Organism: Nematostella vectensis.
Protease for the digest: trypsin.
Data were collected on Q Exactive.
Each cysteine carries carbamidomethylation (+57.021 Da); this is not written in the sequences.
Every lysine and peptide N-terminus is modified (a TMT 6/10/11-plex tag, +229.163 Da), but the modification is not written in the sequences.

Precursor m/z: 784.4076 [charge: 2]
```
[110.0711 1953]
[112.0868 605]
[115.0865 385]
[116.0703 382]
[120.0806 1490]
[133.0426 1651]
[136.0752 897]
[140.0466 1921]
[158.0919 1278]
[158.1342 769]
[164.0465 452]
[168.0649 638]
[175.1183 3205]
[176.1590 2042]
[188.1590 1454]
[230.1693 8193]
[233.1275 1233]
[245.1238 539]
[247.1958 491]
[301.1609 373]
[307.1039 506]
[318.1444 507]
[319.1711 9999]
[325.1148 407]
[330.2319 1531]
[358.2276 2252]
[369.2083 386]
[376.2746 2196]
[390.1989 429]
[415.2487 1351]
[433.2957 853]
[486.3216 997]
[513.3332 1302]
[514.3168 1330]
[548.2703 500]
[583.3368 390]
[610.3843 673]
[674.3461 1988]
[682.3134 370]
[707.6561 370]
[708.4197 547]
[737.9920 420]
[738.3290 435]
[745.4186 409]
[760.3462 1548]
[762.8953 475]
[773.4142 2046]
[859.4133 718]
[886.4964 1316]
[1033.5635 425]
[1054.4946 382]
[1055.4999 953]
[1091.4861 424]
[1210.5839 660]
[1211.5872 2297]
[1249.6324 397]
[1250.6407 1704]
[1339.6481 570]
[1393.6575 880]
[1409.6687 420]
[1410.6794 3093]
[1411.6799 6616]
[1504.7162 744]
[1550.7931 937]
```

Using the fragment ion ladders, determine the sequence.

Precursor m/z 784.4076 at 2+ works out to 1566.801 Da neutral mass.

Reading from the C-terminal end, the y series starts at water plus a proton (19.018):
y1 175.1183: +156.1005 = R
y3 319.1711: +144.0528 = maybe G + S; order not shown
y(n) 682.3134: +363.1423 = a stretch that the mass alone does not identify
y(n) 1054.4946: +372.1812 = a stretch that the mass alone does not identify
y(n) 1210.5839: +156.0893 = maybe R, or G + V; order not shown
Spacing between the final y ion and MH+: 357.22 = Q with the terminal +229.16

b ions read from the N-terminal end; the starting point is a proton (1.007):
b1 358.2276: +357.2203 = Q with the terminal +229.16
b2 415.2487: +57.0211 = G
b3 514.3168: +99.0681 = V
b4 674.3461: +160.0293 = C(+57.02)
b5 773.4142: +99.0681 = V
b6 886.4964: +113.0822 = L/I
b7 1033.5635: +147.0671 = F
b9 1249.6324: +216.0689 = maybe D + T, or E + S; order not shown
Between the last b ion and the whole peptide (MH+ - H2O): 300.16 = a stretch that the mass alone does not identify

Result: QGVCVLF(216.0689 Da)(144.0528 Da)R, incomplete where a mass is shown. Each L may be isoleucine.

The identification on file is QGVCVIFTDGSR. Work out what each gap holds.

TD accounts for the 216.0689 gap (calc. 216.075).
GS accounts for the 144.0528 gap (calc. 144.053).
Its calculated mass is 1566.803 Da, and the precursor gives 1566.801.

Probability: 0.99
Fragment ions: [(112.0868, "imm. R-NH3"), (120.0806, "imm. F"), (133.0426, "imm. C(cam)"), (158.0919, "y1-NH3"), (175.1183, "y1"), (230.1693, "cleaved tag"), (245.1238, "y2-NH3"), (301.1609, "y3-H2O"), (319.1711, "y3"), (330.2319, "a1"), (358.2276, "b1"), (415.2487, "b2"), (486.3216, "a3"), (514.3168, "b3"), (674.3461, "b4"), (682.3134, "y6"), (745.4186, "a5"), (773.4142, "b5"), (886.4964, "b6"), (1033.5635, "b7"), (1054.4946, "y9"), (1210.5839, "y11"), (1249.6324, "b9")]